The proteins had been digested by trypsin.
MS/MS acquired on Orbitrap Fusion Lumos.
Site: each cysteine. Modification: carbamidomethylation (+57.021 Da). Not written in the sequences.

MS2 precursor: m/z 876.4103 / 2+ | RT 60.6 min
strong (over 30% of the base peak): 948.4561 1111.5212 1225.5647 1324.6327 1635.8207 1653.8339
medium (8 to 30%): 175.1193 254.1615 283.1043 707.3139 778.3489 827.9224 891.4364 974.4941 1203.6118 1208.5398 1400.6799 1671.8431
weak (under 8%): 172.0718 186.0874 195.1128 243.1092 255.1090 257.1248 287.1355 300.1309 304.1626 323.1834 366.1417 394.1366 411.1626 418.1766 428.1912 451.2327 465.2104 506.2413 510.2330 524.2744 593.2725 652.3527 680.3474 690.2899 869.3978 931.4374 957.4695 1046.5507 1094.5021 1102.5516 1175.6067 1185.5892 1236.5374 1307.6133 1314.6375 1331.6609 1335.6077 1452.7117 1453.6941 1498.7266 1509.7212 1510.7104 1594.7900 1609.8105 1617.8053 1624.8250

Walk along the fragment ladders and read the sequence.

From precursor m/z 876.4103 and charge 2+, the neutral mass comes to 1750.806 Da.

Beginning at water plus a proton (19.018), read the y ions from the C-terminus:
y1 175.1193: +156.1015 = R
y2 304.1626: +129.0433 = E
y4 506.2413: +202.0787 = perhaps A + M, or D + S, or T + T (order unknown)
y5 593.2725: +87.0312 = S
y6 707.3139: +114.0414 = N
y7 778.3489: +71.0350 = A
y8 891.4364: +113.0875 = L/I
y9 948.4561: +57.0197 = G
y10 1111.5212: +163.0651 = Y
y11 1225.5647: +114.0435 = N
y12 1324.6327: +99.0680 = V
y14 1509.7212: +185.0885 = perhaps A + N, or G + Q (order unknown)
MH+ - last y ion: 242.09 = perhaps N + Q (order unknown)

b ladder, read from the N-terminal end, beginning with a proton (1.007):
b2 172.0718: +171.0645 = perhaps G + N (order unknown)
b3 243.1092: +71.0374 = A
b4 300.1309: +57.0217 = G
b5 428.1912: +128.0603 = Q

Putting the steps together: [171.0645]AGQVNYGLANS[202.0787]ER. This is not a full sequence. L = Leu or Ile.

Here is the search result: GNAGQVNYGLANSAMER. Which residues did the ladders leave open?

GN weighs 171.064, for the gap of 171.0645.
AM weighs 202.078, for the gap of 202.0787.
Calculated mass 1750.806 Da; observed 1750.806 Da.

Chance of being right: 99%
What each peak is: [(172.0718, "b2"), (175.1193, "y1"), (186.0874, "int(NA)"), (243.1092, "b3"), (257.1248, "int(AGQ)"), (283.1043, "b4-NH3"), (287.1355, "y2-NH3"), (300.1309, "b4"), (304.1626, "y2"), (411.1626, "b5-NH3"), (418.1766, "y3-NH3"), (428.1912, "b5"), (506.2413, "y4"), (510.2330, "b6-NH3"), (593.2725, "y5"), (690.2899, "y6-NH3"), (707.3139, "y6"), (778.3489, "y7"), (891.4364, "y8"), (931.4374, "y9-NH3"), (948.4561, "y9"), (1094.5021, "y10-NH3"), (1111.5212, "y10"), (1208.5398, "y11-NH3"), (1225.5647, "y11"), (1307.6133, "y12-NH3"), (1324.6327, "y12"), (1509.7212, "y14")]